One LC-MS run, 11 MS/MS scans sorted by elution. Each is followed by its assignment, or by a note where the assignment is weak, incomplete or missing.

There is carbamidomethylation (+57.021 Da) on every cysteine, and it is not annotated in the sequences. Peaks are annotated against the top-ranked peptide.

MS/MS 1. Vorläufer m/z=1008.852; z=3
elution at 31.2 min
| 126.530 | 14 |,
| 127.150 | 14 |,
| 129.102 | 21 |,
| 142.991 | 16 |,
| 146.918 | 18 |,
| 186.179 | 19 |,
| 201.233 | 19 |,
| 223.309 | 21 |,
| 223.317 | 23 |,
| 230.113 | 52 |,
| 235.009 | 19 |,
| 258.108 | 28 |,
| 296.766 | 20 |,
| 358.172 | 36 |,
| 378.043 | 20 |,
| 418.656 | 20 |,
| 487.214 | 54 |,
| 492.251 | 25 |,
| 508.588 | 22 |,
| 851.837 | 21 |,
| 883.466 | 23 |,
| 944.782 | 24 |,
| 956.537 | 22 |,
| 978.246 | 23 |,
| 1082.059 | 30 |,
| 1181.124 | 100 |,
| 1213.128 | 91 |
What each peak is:
230.113,b2+
358.172,b3+
487.214,b4+
1181.124,y22-CH4SO++
1213.128,y22++
Sequence: TQQEIPNAETM(ox)KQTESHAVKIVVEAAR (60%)
Observed mass: 3023.534 Da

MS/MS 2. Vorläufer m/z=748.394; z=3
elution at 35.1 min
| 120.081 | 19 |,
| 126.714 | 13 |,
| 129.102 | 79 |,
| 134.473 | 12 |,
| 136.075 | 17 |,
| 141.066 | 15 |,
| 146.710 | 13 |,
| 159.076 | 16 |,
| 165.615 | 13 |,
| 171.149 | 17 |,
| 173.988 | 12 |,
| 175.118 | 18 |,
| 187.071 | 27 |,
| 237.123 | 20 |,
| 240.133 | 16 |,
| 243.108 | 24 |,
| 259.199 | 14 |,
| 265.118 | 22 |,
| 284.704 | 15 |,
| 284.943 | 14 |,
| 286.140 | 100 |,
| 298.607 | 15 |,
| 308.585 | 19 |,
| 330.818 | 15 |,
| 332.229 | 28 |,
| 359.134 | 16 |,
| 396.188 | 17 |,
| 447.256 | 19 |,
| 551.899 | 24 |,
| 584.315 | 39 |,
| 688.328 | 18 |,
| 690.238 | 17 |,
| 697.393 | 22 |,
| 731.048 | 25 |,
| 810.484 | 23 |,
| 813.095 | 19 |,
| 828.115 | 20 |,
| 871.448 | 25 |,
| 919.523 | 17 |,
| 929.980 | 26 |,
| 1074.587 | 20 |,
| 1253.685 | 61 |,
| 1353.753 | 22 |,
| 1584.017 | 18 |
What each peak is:
129.102,y1-H2O+
136.075,imm(Y)
159.076,a2+
187.071,b2+
286.140,b3+
332.229,y3+
447.256,y4+
584.315,y5+
697.393,y6+
810.484,y7+
929.980,y16++
1253.685,y11+
Sequence: ADVVTYNQVTDVQILHDKGK (90%)
PTMs: none | Calculated mass: 2242.1594 Da | Intensity explained: 45% | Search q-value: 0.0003 | Observed mass: 2242.160 Da | Residues the ladder does not order: A1-D2, T5-V9, T10-Q13, K18-K20

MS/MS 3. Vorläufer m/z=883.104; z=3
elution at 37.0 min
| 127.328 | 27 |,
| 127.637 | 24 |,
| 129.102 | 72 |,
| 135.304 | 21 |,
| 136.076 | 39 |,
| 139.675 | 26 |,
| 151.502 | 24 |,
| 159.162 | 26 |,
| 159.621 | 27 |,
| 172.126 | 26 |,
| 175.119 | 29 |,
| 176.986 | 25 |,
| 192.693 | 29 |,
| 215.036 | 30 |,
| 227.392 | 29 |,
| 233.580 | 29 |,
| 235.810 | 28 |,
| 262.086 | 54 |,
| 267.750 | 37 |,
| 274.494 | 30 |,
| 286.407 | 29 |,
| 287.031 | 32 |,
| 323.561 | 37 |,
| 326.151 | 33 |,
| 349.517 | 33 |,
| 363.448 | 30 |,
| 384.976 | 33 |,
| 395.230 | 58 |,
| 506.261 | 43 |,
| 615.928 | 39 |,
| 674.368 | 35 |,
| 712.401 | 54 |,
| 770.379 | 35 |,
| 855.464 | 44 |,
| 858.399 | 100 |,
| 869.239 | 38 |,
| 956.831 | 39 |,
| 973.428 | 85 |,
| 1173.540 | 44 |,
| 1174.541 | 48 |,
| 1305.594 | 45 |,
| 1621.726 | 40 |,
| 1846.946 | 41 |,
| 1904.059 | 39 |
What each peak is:
129.102,y1-H2O+
136.076,imm(Y)
395.230,y3+
506.261,y4-NH3+
712.401,b7-H2O+
858.399,y7+
973.428,y8+
1173.540,y10+
1174.541,y10+ isotope
1846.946,b17+
Sequence: KDTSGKLIQLM(ox)NETVDGDYQTFK (60%)
Observed mass: 2646.290 Da

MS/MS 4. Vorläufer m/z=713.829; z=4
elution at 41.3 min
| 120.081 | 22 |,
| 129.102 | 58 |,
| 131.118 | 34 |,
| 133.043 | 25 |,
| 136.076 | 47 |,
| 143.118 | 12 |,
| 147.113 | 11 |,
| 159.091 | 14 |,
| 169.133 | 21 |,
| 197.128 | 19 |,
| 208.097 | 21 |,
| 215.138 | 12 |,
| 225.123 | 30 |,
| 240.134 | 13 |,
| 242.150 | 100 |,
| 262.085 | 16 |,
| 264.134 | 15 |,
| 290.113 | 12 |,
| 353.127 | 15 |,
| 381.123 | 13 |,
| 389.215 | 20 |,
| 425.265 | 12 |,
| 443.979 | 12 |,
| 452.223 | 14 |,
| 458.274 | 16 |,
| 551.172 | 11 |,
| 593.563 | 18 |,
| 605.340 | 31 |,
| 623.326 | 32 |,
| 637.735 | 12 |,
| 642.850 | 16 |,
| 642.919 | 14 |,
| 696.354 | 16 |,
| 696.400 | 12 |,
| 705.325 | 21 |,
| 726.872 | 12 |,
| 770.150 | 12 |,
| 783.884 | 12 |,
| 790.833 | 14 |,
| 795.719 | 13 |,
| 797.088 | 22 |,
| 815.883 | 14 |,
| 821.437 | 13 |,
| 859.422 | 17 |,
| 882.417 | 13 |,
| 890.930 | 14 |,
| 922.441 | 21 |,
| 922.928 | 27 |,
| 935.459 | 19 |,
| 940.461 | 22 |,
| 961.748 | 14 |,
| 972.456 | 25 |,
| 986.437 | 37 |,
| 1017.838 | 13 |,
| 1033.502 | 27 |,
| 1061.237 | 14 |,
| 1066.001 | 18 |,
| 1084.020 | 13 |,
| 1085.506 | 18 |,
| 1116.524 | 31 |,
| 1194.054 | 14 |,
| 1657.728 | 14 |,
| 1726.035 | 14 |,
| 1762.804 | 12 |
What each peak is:
120.081,imm(F)
129.102,y1-H2O+
133.043,imm(C(cam))
136.076,imm(Y)
147.113,y1+
159.091,imm(W)
225.123,b2-NH3+
242.150,b2+
381.123,internal YGC
389.215,y4+
452.223,internal VNTH
623.326,y6+
890.930,y16-CH4SO++
922.441,y9-CH4SO+
922.928,y16++
940.461,y17-CH4SO++
972.456,y17++
986.437,y9+
1085.506,y10+
Sequence: LQYGCTWVNTHFM(ox)LVSEM(ox)PHGGQK (90%)
PTMs: oxidation on M13 and oxidation on M18 | Calculated mass: 2851.2880 Da | Intensity explained: 43% | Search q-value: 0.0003 | Observed mass: 2851.287 Da | Residues the ladder does not order: L1-Q2, Y3-W7, N9-L14, S16-M18, P19-H20, G21-Q23

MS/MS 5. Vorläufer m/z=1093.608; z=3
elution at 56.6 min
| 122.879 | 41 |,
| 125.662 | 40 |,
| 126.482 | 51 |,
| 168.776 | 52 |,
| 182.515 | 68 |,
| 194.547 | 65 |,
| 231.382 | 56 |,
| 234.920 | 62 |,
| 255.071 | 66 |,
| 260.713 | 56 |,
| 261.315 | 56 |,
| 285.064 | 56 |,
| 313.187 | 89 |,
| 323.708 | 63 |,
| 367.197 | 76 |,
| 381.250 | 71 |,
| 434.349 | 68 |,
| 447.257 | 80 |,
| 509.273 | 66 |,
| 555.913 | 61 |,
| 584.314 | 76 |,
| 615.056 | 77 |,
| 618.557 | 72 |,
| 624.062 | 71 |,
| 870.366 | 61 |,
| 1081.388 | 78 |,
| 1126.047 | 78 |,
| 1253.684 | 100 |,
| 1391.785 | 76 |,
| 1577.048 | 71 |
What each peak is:
313.187,b3+
367.197,b4-NH3+
447.257,y4+
584.314,y5+
1253.684,y11+
Sequence: QALAILQGLKADVVTYNQVTDVQILHDKGK (60%)
Observed mass: 3277.802 Da

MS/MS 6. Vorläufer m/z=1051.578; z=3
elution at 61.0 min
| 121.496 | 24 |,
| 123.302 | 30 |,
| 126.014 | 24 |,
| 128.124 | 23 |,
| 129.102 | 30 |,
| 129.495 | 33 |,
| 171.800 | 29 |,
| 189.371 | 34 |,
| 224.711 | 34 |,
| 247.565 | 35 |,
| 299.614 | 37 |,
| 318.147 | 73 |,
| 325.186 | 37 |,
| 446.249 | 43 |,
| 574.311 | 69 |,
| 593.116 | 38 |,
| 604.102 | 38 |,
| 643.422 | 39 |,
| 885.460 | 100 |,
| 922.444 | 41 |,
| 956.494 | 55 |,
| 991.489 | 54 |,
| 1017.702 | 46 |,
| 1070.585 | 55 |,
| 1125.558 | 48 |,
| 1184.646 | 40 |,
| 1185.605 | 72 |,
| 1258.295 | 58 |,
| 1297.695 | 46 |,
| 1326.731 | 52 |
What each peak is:
318.147,b3+
325.186,b4-CH4SO+
574.311,y4+
885.460,y7+
956.494,y8+
1297.695,y11+
Sequence: AVM(ox)ALTALASDRIDKLVAIDIAPVDYHVR (60%)
Observed mass: 3151.712 Da

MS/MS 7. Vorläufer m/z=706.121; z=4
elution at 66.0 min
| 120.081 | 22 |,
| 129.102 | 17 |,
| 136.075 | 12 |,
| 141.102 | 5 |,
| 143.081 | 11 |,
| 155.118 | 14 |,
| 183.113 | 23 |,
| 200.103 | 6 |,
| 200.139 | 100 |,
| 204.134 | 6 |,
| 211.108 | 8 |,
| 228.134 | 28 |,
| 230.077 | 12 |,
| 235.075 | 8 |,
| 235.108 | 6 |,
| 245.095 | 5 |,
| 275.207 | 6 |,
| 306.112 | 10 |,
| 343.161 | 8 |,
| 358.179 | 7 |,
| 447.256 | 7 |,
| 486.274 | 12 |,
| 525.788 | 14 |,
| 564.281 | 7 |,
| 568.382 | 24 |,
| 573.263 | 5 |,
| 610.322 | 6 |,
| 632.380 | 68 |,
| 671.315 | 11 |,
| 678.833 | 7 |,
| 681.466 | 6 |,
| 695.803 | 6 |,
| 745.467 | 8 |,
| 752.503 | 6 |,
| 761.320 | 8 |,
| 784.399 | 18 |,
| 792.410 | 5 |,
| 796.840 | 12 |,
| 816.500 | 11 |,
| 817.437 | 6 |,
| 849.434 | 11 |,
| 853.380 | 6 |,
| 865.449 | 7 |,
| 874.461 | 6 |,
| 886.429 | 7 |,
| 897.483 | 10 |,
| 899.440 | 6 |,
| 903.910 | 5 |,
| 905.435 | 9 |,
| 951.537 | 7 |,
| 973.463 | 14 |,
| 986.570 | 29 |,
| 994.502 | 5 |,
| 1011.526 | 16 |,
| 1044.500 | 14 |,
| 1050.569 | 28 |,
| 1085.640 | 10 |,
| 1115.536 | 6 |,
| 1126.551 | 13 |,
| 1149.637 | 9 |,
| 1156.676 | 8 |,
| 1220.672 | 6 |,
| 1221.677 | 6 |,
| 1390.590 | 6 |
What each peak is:
120.081,imm(F)
129.102,y1-H2O+
200.139,a2+
211.108,b2-NH3+
228.134,b2+
230.077,internal ND
235.075,internal SM(ox)
235.108,internal FS
245.095,internal PM(ox)
275.207,y2+
306.112,internal SM(ox)A
343.161,internal IND
358.179,internal IPM(ox)
486.274,internal PM(ox)LK
525.788,y9++
568.382,y5-CH4SO+
632.380,y5+
681.466,y6-CH4SO+
745.467,y6+
752.503,y7-CH4SO+
792.410,y14++
816.500,y7+
817.437,y15-CH4SO++
849.434,y15++
865.449,y23+++
986.570,y9-CH4SO+
994.502,b9-NH3+
1011.526,b9+
1050.569,y9+
1085.640,y10-CH4SO+
1149.637,y10+
1156.676,y11-CH4SO+
1220.672,y11+
1221.677,y11+ isotope
Sequence: NLGFSHLEIINDFTAVSM(ox)AIPM(ox)LKK (90%)
PTMs: oxidation on M18 and oxidation on M22 | Calculated mass: 2820.4554 Da | Intensity explained: 66% | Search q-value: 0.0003 | Observed mass: 2820.455 Da | Residues the ladder does not order: N1-L2, G3-I9, D12-T14, S17-M18, P21-L23
Likely interfering peptide: AAGYELGKDITLAMDCAASEFYKDGK, 4+, precursor 706.83. Ions: b2+ 143.081, b3+ 200.103, y2+ 204.134, y4+ 447.256, y5+ 610.322, y7+ 886.429, b9+ 905.435, y8+ 973.463, y9+ 1044.500, y10+ 1115.536, y12+ 1390.590

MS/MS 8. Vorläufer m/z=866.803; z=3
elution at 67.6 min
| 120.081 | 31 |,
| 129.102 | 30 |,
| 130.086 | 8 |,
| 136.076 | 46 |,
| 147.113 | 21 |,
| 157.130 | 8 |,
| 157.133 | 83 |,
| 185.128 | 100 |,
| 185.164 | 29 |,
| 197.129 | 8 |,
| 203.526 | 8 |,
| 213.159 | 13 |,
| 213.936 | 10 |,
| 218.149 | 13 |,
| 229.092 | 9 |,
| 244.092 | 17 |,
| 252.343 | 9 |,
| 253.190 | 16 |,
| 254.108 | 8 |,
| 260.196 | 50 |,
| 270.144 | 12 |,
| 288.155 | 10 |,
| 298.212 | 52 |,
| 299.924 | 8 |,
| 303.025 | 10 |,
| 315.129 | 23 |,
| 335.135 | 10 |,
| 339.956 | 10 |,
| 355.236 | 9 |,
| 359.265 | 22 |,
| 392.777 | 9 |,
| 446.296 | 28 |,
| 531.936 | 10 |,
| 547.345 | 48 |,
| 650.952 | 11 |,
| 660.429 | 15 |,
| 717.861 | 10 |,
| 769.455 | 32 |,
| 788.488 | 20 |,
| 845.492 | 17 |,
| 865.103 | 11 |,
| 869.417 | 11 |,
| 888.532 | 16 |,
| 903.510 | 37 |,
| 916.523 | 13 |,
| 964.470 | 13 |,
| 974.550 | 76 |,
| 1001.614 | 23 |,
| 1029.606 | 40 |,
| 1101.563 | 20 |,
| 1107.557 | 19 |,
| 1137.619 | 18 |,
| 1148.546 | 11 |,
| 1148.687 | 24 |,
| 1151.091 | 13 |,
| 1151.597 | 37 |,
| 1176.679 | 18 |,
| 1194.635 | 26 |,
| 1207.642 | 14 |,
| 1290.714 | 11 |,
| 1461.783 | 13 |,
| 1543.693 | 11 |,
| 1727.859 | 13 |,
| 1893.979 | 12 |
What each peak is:
120.081,imm(F)
129.102,y1-H2O+
130.086,y1-NH3+
136.076,imm(Y)
147.113,y1+
157.133,a2+
185.128,b2+
185.164,internal IV-CO
213.159,internal IV
229.092,internal NN
244.092,internal DQ
260.196,y2+
270.144,internal TSV-H2O
288.155,internal TSV
298.212,b3+
315.129,internal ADQ
335.135,internal NGY
359.265,y3+
446.296,y4+
547.345,y5+
660.429,y6+
769.455,b7+
788.488,y7+
888.532,a8+
903.510,y8+
916.523,b8+
974.550,y9+
1001.614,a9+
1029.606,b9+
1101.563,y19++
1137.619,y10+
1148.687,a10+
1151.091,y20++
1176.679,b10+
1194.635,y11+
1207.642,y21++
1290.714,b11+
1461.783,b13+
Sequence: ALIVTDRFLFNNGYADQITSVLK (99%)
PTMs: none | Calculated mass: 2597.3853 Da | Intensity explained: 77% | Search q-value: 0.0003 | Observed mass: 2597.387 Da | Residues the ladder does not order: A1-L2, T5-R7

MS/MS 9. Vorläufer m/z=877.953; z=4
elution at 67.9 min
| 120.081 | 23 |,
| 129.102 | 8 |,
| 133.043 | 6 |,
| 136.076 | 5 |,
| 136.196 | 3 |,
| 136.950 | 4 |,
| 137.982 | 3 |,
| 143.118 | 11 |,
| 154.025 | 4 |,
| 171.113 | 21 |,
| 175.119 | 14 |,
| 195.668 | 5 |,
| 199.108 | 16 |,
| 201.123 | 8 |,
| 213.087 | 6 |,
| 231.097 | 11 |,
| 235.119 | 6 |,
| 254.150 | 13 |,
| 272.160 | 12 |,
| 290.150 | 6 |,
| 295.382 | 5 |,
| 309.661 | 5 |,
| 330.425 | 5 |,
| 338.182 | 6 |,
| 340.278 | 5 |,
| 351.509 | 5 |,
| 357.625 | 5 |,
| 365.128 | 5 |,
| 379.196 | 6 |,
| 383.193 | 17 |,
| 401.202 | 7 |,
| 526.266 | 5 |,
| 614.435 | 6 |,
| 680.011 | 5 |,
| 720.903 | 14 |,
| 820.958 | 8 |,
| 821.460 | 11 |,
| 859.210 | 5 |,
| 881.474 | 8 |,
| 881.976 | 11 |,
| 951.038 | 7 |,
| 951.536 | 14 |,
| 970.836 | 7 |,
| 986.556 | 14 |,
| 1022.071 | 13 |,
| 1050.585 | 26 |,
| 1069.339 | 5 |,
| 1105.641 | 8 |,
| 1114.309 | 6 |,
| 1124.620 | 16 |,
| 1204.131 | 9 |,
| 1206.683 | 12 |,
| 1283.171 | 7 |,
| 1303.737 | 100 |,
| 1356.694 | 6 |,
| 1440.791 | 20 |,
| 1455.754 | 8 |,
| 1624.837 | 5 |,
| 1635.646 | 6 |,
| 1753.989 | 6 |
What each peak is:
120.081,imm(F)
133.043,imm(C(cam))
136.076,imm(Y)
143.118,a2+
171.113,b2+
175.119,y1+
199.108,internal PT
201.123,internal LS
213.087,internal TE-H2O
231.097,internal TE
235.119,internal HP
254.150,b3-H2O+
272.160,b3+
290.150,internal AAF
338.182,internal SLH
365.128,internal CFG
383.193,b4-H2O+
401.202,b4+
614.435,y5+
720.903,y12++
820.958,y14++
821.460,y14++ isotope
951.038,y16++
951.536,y16++ isotope
970.836,y26+++
986.556,y17++
1022.071,y18++
1050.585,y19++
1105.641,y9+
1204.131,y21++
1206.683,y10+
1283.171,y23++
1303.737,y11+
1356.694,y24++
1440.791,y12+
1455.754,y26++
1753.989,y15+
Sequence: GITEPTPTFSACFGAAFLSLHPTQYAEVLVKR (99%)
PTMs: only the fixed ones | Calculated mass: 3507.7861 Da | Intensity explained: 78% | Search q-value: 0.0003 | Observed mass: 3507.783 Da | Residues the ladder does not order: G1-I2, P5-T6, P7-T8, S10-A11, C12-F13, S19-L20, Q24-E27, V28-K31

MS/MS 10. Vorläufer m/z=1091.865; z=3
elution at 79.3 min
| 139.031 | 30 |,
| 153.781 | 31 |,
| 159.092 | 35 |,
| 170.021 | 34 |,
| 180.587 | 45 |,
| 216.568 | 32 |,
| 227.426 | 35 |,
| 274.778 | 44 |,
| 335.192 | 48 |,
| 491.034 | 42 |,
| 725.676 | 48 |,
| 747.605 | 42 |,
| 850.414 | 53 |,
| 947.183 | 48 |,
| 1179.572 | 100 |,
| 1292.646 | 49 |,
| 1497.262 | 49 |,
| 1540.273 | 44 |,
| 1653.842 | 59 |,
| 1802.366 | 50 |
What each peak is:
159.092,y3-H2O++
335.192,y3+
850.414,y8+
1179.572,y11+
1292.646,y12+
Sequence: YIDQFVQPKDFEEGVWLSELSDAIETSK (60%)
Observed mass: 3272.573 Da

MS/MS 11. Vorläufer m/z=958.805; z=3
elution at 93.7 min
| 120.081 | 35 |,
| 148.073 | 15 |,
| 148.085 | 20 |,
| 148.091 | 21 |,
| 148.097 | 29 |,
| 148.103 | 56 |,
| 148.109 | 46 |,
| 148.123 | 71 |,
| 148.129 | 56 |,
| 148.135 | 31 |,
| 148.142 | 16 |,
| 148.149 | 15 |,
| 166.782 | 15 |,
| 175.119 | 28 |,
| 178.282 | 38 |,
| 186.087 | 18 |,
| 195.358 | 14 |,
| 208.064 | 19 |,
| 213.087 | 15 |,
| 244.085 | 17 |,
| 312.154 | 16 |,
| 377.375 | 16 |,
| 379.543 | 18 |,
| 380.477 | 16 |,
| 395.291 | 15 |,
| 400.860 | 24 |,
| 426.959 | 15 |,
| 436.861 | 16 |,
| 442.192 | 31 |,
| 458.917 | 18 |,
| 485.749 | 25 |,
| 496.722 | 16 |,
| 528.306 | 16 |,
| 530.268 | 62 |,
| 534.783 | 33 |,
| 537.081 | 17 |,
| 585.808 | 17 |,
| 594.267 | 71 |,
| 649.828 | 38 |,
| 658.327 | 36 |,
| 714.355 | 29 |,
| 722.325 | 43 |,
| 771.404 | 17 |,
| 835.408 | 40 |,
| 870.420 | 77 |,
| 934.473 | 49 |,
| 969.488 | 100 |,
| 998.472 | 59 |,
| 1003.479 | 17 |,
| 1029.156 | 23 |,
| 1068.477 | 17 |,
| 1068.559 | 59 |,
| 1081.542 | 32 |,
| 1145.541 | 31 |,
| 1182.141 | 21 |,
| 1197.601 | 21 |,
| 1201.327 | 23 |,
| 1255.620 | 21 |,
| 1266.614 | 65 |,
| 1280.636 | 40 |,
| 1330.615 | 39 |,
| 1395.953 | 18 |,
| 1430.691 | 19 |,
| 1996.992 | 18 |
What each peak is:
120.081,imm(F)
175.119,y1+
442.192,internal PGGTE
530.268,y5-CH4SO+
594.267,y5+
658.327,y6-CH4SO+
722.325,y6+
835.408,y7+
870.420,b9+
934.473,y8-CH4SO+
969.488,b10+
998.472,y8+
1068.559,b11+
1081.542,y9-CH4SO+
1145.541,y9+
1197.601,b12+
1266.614,y11-CH4SO+
1280.636,b13-H2O+
1330.615,y11+
Sequence: VPGGTELSEVVETFVGQFYLQGSQM(ox)R (90%)
PTMs: oxidation on M25 | Calculated mass: 2873.3906 Da | Intensity explained: 47% | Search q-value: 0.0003 | Observed mass: 2873.393 Da | Residues the ladder does not order: V1-E9, T13-V15, G16-Q17, G22-M25

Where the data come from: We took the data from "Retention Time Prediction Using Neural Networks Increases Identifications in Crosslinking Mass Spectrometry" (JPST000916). The sample originates from Escherichia coli. E. coli K-12 lysate SEC-fractionated, crosslinked with DSS, pooled, reduced/alkylated, LysC/trypsin digested, SCX and hSAX fractionated; nano-RP C18 50 cm LC, Q Exactive HF (or Fusion Lumos), top10 stepped-HCD, precursors z=3-6. Recorded for this sample: material: Fanconi anaemia monoubiquitin ligase complex; extract: SCX fractionation; fraction: SCX 25 to 28. Protein digestion was performed with trypsin.